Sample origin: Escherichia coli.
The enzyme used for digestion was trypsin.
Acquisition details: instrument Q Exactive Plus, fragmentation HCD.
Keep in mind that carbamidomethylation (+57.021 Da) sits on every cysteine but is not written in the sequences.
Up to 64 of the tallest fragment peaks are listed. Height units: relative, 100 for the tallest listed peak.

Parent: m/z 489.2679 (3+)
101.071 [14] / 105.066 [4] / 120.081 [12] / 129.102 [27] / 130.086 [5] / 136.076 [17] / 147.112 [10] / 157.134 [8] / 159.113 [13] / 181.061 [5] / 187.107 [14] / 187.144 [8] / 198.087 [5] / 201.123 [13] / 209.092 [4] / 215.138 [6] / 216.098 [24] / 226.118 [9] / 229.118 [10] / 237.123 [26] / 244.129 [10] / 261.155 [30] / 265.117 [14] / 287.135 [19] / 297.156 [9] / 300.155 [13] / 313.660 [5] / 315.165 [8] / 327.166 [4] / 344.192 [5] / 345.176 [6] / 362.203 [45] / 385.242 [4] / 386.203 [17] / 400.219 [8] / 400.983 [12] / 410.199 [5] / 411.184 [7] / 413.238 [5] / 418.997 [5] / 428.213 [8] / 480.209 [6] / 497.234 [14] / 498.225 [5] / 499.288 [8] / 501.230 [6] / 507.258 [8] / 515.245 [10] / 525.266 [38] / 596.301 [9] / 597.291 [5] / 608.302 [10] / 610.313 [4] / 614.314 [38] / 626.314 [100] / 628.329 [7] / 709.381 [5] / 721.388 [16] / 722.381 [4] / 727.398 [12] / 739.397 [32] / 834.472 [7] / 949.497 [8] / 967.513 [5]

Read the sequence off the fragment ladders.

With m/z 489.2679 and charge 3+, the precursor has a neutral mass of 1464.782 Da.

The y ions, taken from the C-terminus, build up from water plus a proton (19.018):
y1 147.112: +128.094 = K
y2 261.155: +114.043 = N
y3 362.203: +101.048 = T
y4 525.266: +163.063 = Y
y5 626.314: +101.048 = T
y6 739.397: +113.083 = L/I
y8 967.513: +228.116 = possibly D + L/I, or E + V (order not shown)
Step from the final y ion to the whole peptide (MH+): 498.28 = a gap that this step does not resolve

b ladder as read from the N-terminus, with a proton (1.007) as the base:
b2 187.107: +186.100 = possibly S + V (order not shown)
b3 315.165: +128.058 = Q
b4 386.203: +71.038 = A
b5 499.288: +113.085 = L/I
b6 614.314: +115.026 = D
b7 727.398: +113.084 = L/I

What the steps support is [186.100 Da]QALDLLTYTNK; they leave the rest open. I and L are not distinguished.

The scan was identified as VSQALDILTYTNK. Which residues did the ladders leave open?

VS accounts for the 186.100 gap (calc. 186.100).
Whole peptide: calculated 1464.782 Da, measured 1464.782.

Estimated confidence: 99%
Matched peaks: y1 = 147.112, y2 = 261.155, y3 = 362.203, y4 = 525.266, y5 = 626.314, y5++ = 313.660, y6 = 739.397, y8 = 967.513, b2 = 187.107, b3 = 315.165, b4 = 386.203, b5 = 499.288, b6 = 614.314, b7 = 727.398, y1-H2O = 129.102, y1-NH3 = 130.086, y2-NH3 = 244.129, y3-H2O = 344.192, y3-NH3 = 345.176, y4-H2O = 507.258, y5-H2O = 608.302, y6-H2O = 721.388, y7-H2O = 834.472, y8-H2O = 949.497, b3-H2O = 297.156, b6-H2O = 596.301, b6-NH3 = 597.291, b7-H2O = 709.381, a2 = 159.113, LT-CO internal = 187.144, SQ-H2O internal = 198.087, LD-CO internal = 201.123, LT internal = 215.138, SQ internal = 216.098, LD internal = 229.118, TY-CO internal = 237.123, TY internal = 265.117, SQA internal = 287.135, ALD internal = 300.155, SQAL internal = 400.219, ALDI internal = 413.238, QALD internal = 428.213, TYTN internal = 480.209, imm Q = 101.071, imm Y = 136.076